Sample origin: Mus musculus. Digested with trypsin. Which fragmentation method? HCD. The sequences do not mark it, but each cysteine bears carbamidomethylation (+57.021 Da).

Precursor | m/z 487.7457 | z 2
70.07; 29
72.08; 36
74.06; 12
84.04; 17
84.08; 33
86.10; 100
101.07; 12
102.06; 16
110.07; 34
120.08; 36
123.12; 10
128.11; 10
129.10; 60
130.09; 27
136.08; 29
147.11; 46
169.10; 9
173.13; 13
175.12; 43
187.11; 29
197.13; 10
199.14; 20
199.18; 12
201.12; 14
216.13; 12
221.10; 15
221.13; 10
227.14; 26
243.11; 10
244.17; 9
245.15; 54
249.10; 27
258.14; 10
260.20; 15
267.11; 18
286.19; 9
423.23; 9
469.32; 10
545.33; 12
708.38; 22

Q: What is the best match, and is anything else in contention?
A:
1. EHYALWR (0.95)

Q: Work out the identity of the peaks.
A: {"84.04": "immonium E-H2O", "86.10": "immonium L/I", "102.06": "a1", "110.07": "immonium H", "136.08": "immonium Y", "175.12": "y1", "249.10": "b2-H2O", "267.11": "b2", "423.23": "y6^2+", "708.38": "y5"}

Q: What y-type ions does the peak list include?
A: y1, y5 and y6.